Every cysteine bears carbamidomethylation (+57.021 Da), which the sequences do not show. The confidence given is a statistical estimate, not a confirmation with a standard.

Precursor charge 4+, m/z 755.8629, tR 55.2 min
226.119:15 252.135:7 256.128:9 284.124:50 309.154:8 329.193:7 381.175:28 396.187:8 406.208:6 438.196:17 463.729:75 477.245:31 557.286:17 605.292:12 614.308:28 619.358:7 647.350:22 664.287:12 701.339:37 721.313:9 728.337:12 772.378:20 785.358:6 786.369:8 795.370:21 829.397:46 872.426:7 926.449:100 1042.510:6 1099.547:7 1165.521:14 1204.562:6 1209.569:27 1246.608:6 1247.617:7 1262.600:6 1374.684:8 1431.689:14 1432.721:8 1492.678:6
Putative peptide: GLPGPPGAP(ox)GPQGFQGPPGEPGEPGASGPMGPR
ID confidence: very low, 35%
Precursor neutral mass: 3019.422 Da
Fragment annotation: y(3) 329.193 | y(5) 557.286 | y(6) 614.308 | y(7) 701.339 | y(8) 772.378 | y(9) 829.397 | y(10) 926.449 | y(10)^2 463.729 | y(13) 1209.569 | y(13)^2 605.292 | y(16) 1492.678 | y(17)^2 795.370 | b(8) 647.350 | b(13) 1099.547 | b(14) 1246.608 | b(15) 1374.684 | b(16) 1431.689 | y(17)-H2O^2 786.369 | a(8) 619.358 | int(PQ) 226.119 | int(PGP) 252.135 | int(PGE) 284.124 | int(GPPG) 309.154 | int(PPGE) 381.175 | int(P(ox)GPQ) 396.187 | int(PGPPG) 406.208 | int(PGEPG) 438.196 | int(PGPPGA) 477.245 | b(14) isotope 1247.617

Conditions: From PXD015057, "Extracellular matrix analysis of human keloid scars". The material is from Homo sapiens. The sample: material: dermis (de-epithelialized skin); extract: 4 M guanidine hydrochloride (integral ECM fraction). The protease here was trypsin. Spectra from Q Exactive.